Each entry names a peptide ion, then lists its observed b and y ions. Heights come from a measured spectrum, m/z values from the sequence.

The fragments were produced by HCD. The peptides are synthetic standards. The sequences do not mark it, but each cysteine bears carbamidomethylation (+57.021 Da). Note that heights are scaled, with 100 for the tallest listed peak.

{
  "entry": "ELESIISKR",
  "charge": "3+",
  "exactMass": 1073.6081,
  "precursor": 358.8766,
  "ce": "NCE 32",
  "peaks": [[175.119,100,"y1"],[243.134,2,"b2"],[252.169,6,"y4^2"],[303.214,12,"y2"],[308.711,4,"y5^2"],[352.227,4,"y6^2"],[390.246,77,"y3"],[473.290,3,"y8^2"],[503.330,73,"y4"],[616.414,12,"y5"],[703.446,9,"y6"]]
}

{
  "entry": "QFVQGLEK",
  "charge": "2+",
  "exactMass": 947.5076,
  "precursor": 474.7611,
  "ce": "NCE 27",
  "peaks": [[147.113,78,"y1"],[276.155,35,"y2"],[389.239,10,"y3"],[560.283,64,"b5"],[673.367,100,"b6"],[802.409,82,"b7"]]
}

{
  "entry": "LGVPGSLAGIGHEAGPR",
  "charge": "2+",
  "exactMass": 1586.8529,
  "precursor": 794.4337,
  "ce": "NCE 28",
  "peaks": [[171.113,2,"b2"],[175.119,1,"y1"],[270.181,2,"b3"],[329.193,1,"y3"],[367.234,1,"b4"],[400.230,2,"y4"],[424.255,1,"b5"],[482.752,1,"y10^2"],[511.287,1,"b6"],[529.273,1,"y5"],[539.294,1,"y11^2"],[582.810,1,"y12^2"],[611.320,1,"y13^2"],[624.372,1,"b7"],[658.852,2,"b15^2"],[659.847,100,"y14^2"],[666.332,3,"y6"],[695.409,2,"b8"],[709.381,4,"y15^2"],[723.353,11,"y7"],[737.892,1,"y16^2"],[752.430,1,"b9"],[836.437,2,"y8"],[865.514,1,"b10"],[893.459,10,"y9"],[922.536,1,"b11"],[964.496,9,"y10"],[1077.580,3,"y11"],[1164.612,1,"y12"],[1221.633,2,"y13"],[1259.674,1,"b14"],[1316.696,1,"b15"],[1318.686,8,"y14"]]
}

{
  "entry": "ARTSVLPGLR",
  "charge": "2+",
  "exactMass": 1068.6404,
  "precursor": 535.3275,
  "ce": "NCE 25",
  "peaks": [[175.119,100,"y1"],[228.146,37,"b2"],[442.277,40,"y4"],[555.361,34,"y5"],[628.378,87,"b6"],[741.462,30,"y7"],[782.452,13,"b8"],[842.509,90,"y8"],[895.536,75,"b9"]]
}

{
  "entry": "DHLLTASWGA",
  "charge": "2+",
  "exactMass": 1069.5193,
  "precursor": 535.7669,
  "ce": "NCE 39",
  "peaks": [[147.076,45,"y2"],[253.093,79,"b2"],[333.156,6,"y3"],[366.177,100,"b3"],[479.261,31,"b4"],[580.309,17,"b5"],[651.346,12,"b6"],[738.378,10,"b7"]]
}

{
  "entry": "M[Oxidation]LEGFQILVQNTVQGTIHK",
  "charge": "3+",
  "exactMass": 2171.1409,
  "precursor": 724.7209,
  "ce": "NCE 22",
  "peaks": [[147.113,5,"y1"],[261.127,35,"b2"],[390.169,14,"b3"],[555.325,4,"y5"],[563.304,5,"y10^2"],[612.838,6,"y11^2"],[669.380,10,"y12^2"],[725.922,5,"y13^2"],[782.452,5,"y7"],[789.952,17,"y14^2"],[863.486,12,"y15^2"],[883.500,4,"y8"],[891.997,57,"y16^2"],[948.486,14,"b8"],[956.518,100,"y17^2"],[997.543,5,"y9"],[1013.060,12,"y18^2"],[1013.525,3,"b18^2"],[1125.601,4,"y10"]]
}

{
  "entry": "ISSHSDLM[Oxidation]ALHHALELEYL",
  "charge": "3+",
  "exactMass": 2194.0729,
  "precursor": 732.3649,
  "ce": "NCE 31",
  "peaks": [[132.102,26,"y1"],[201.123,3,"b2"],[295.165,67,"y2"],[424.208,1,"y3"],[425.214,9,"b4"],[479.719,2,"b9^2"],[512.246,7,"b5"],[604.790,4,"b11^2"],[627.273,11,"b6"],[666.334,1,"y5"],[673.320,22,"b12^2"],[708.838,38,"b13^2"],[740.357,6,"b7"],[765.380,29,"b14^2"],[829.901,100,"b15^2"],[886.443,34,"b16^2"],[950.965,48,"b17^2"],[958.430,6,"b9"],[987.515,1,"y8"],[1032.496,4,"b18^2"],[1071.514,8,"b10"],[1208.573,7,"b11"],[1345.632,1,"b12"],[1416.669,1,"b13"]]
}

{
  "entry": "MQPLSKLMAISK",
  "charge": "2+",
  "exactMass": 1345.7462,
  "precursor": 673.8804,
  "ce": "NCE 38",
  "peaks": [[147.113,50,"y1"],[234.145,92,"y2"],[260.106,100,"b2"],[347.229,20,"y3"],[357.159,7,"b3"],[418.266,25,"y4"],[439.262,7,"y8^2"],[470.243,3,"b4"],[495.804,12,"y9^2"],[544.331,58,"y10^2"],[549.307,43,"y5"],[662.391,43,"y6"],[790.486,21,"y7"],[877.518,74,"y8"],[990.602,25,"y9"],[1087.654,66,"y10"]]
}

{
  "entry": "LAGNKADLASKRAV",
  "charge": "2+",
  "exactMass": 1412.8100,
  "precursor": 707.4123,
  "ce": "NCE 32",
  "peaks": [[185.128,20,"b2"],[242.150,6,"b3"],[345.224,9,"y3"],[356.193,17,"b4"],[465.772,3,"y9^2"],[473.319,7,"y4"],[484.288,10,"b5"],[529.819,18,"y10^2"],[555.325,12,"b6"],[560.352,20,"y5"],[586.841,14,"y11^2"],[613.354,12,"b12^2"],[615.352,70,"y12^2"],[631.389,30,"y6"],[648.873,6,"b13^2"],[650.870,51,"y13^2"],[670.352,20,"b7"],[744.473,47,"y7"],[783.436,4,"b8"],[854.473,5,"b9"],[859.500,55,"y8"],[930.537,100,"y9"],[941.505,2,"b10"],[1058.632,21,"y10"],[1172.675,3,"y11"],[1229.696,12,"y12"]]
}

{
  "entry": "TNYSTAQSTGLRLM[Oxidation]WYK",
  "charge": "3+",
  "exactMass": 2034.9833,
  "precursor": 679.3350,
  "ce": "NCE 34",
  "peaks": [[147.113,51,"y1"],[216.098,100,"b2"],[310.176,25,"y2"],[379.161,12,"b3"],[496.255,10,"y3"],[592.318,5,"y9^2"],[635.834,8,"y10^2"],[699.864,13,"y11^2"],[735.382,14,"y12^2"],[756.375,7,"y5"],[785.906,19,"y13^2"],[829.422,31,"y14^2"],[910.954,20,"y15^2"],[912.476,5,"y6"],[1082.582,7,"y8"],[1183.629,7,"y9"],[1270.661,14,"y10"]]
}

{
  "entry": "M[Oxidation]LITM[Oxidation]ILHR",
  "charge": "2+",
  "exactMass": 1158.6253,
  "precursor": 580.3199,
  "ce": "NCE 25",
  "peaks": [[175.119,33,"y1"],[261.127,54,"b2"],[312.178,32,"y2"],[374.211,67,"b3"],[393.718,4,"y6^2"],[425.262,20,"y3"],[450.260,24,"y7^2"],[475.258,9,"b4"],[506.802,7,"y8^2"],[538.346,12,"y4"],[622.294,5,"b5"],[685.381,16,"y5"],[735.378,8,"b6"],[786.429,100,"y6"],[848.462,7,"b7"],[899.513,71,"y7"],[985.521,8,"b8"],[1012.597,6,"y8"]]
}